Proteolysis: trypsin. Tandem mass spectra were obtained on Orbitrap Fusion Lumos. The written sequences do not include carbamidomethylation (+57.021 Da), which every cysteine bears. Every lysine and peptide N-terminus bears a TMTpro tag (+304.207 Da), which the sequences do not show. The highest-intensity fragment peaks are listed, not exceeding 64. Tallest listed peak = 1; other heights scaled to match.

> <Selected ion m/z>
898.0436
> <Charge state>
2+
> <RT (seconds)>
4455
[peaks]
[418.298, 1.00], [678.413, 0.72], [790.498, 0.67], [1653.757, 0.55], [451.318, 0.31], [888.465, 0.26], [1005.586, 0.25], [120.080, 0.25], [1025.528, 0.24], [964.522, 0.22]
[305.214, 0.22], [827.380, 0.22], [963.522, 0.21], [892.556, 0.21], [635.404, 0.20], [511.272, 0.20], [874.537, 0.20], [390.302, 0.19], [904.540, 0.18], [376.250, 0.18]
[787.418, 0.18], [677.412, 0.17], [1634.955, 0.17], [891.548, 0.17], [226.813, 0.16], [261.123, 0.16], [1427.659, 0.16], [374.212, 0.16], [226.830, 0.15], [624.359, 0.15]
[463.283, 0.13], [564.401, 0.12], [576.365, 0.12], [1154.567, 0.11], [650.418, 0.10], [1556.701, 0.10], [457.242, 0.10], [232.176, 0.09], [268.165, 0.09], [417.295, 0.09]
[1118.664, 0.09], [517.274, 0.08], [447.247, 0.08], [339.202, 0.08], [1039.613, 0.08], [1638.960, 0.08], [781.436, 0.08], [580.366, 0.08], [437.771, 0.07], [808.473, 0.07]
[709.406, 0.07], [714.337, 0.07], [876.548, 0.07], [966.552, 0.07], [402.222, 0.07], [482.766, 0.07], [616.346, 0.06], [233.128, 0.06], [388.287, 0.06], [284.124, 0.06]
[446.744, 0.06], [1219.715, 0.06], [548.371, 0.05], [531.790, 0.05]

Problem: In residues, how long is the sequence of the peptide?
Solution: 11 residues.

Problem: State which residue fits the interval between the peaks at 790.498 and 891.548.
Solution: gap=101.050; residue=threonine (T); residue mass=101.048

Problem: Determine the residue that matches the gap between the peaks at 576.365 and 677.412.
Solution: The interval measures 101.047 and matches threonine (T), residue mass 101.048.

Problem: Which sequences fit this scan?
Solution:
1. ASLTNLTPELK | 0.99

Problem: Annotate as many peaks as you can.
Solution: 305.214 -> whole tag | 376.250 -> b1 | 451.318 -> y1 | 463.283 -> b2 | 548.371 -> a3 | 564.401 -> y2 | 576.365 -> b3 | 677.412 -> b4 | 790.498 -> y4 | 876.548 -> a6 | 891.548 -> y5 | 904.540 -> b6 | 1005.586 -> b7 | 1118.664 -> y7 | 1219.715 -> y8

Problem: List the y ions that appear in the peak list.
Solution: y1, y2, y4, y5, y7 and y8.

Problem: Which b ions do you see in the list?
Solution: b1, b2, b3, b4, b6 and b7.